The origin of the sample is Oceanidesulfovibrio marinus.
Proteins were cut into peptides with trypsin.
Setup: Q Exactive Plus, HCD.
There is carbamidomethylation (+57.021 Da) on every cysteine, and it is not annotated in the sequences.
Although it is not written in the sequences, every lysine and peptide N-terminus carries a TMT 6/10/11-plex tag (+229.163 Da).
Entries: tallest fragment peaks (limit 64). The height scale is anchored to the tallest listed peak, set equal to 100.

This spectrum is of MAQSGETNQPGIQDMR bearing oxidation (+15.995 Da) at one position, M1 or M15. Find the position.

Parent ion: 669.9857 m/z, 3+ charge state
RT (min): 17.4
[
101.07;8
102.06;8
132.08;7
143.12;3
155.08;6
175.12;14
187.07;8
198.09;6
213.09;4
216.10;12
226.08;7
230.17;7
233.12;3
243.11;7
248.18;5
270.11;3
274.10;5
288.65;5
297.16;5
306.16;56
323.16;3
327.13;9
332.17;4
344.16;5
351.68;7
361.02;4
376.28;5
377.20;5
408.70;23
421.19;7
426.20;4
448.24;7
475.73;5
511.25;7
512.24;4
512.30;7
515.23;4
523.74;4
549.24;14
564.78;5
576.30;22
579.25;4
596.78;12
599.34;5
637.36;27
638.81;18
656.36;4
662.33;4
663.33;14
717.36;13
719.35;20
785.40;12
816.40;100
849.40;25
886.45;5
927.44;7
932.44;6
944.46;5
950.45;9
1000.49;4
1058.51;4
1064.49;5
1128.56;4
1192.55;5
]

Putting the modification on M1 matches y2 at 306.16, y7 at 816.40 and b6 at 849.40; putting it on M15 does not. So it is M1: M[Oxidation]AQSGETNQPGIQDMR.

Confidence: 0.99
Peaks accounted for: 101.07 [imm. Q], 102.06 [imm. E], 155.08 [internal-PG], 175.12 [y1], 187.07 [internal-GE], 198.09 [internal-QS-H2O], 216.10 [internal-QS], 230.17 [intact tag], 243.11 [internal-NQ], 274.10 [internal-SGE], 306.16 [y2], 344.16 [internal-TNQ], 377.20 [b1], 408.70 [y7++], 421.19 [y3], 448.24 [b2], 511.25 [internal-PGIQD], 512.30 [b3-CH4SO], 549.24 [y4], 576.30 [b3], 599.34 [b4-CH4SO], 656.36 [b5-CH4SO], 662.33 [y5], 663.33 [b4], 719.35 [y6], 785.40 [b6-CH4SO], 816.40 [y7], 849.40 [b6], 886.45 [b7-CH4SO], 927.44 [y8-NH3], 932.44 [b7-H2O], 944.46 [y8], 950.45 [b7], 1000.49 [b8-CH4SO], 1058.51 [y9], 1064.49 [b8], 1192.55 [b9]